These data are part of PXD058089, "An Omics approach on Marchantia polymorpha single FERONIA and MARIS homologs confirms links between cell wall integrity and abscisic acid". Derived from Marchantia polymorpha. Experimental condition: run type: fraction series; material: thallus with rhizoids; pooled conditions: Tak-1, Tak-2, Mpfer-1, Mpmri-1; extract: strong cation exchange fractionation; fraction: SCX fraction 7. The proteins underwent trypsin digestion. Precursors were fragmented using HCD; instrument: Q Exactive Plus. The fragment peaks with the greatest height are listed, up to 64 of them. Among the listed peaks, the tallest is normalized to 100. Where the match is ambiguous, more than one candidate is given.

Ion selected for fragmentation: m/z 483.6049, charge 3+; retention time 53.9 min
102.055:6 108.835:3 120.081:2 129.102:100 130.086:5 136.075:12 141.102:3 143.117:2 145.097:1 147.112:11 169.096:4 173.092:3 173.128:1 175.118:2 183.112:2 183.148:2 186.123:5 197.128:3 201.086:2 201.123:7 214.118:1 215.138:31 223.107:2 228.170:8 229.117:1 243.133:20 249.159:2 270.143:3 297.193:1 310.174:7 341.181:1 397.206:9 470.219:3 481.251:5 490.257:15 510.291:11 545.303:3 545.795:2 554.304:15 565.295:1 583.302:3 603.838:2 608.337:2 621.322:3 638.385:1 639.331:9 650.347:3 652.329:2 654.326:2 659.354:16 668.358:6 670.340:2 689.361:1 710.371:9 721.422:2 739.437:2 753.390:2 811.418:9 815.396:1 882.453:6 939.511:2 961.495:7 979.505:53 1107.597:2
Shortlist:
1) IEVKPATAELSYK | 99%
Mods: none
Theoretical neutral mass: 1447.7922 Da
Error: +0.4 ppm
Cleavages seen: 12 of 12
Source protein: Dolichyl-diphosphooligosaccharide--protein glycosyltransferase subunit 2 (AXG93_3105s1190, A0A176WLM7)
Organism: Marchantia polymorpha
Assigned peaks:
  147.112 y_1
  310.174 y_2
  397.206 y_3
  510.291 y_4
  639.331 y_5
  710.371 y_6
  811.418 y_7
  882.453 y_8
  979.505 y_9
  490.257 y_9²⁺
  1107.597 y_10
  554.304 y_10²⁺
  603.838 y_11²⁺
  668.358 y_12²⁺
  243.133 b_2
  638.385 b_6
  739.437 b_7
  939.511 b_9
  129.102 y_1-H2O
  130.086 y_1-NH3
  621.322 y_5-H2O
  961.495 y_9-H2O
  481.251 y_9-H2O²⁺
  545.303 y_10-H2O²⁺
  545.795 y_10-NH3²⁺
  659.354 y_12-H2O²⁺
  721.422 b_7-H2O
  215.138 a_2
  141.102 PA-CO internal
  145.097 AT-CO internal
  169.096 PA internal
  173.092 AT internal
  173.128 LS-CO internal
  183.112 LS-H2O internal
  201.086 AE internal
  201.123 LS internal
  228.170 VK internal
  229.117 EV internal
  270.143 PAT internal
  297.193 KPA internal
  341.181 PATA internal
  470.219 PATAE internal
  102.055 Imm-E
  136.075 Imm-Y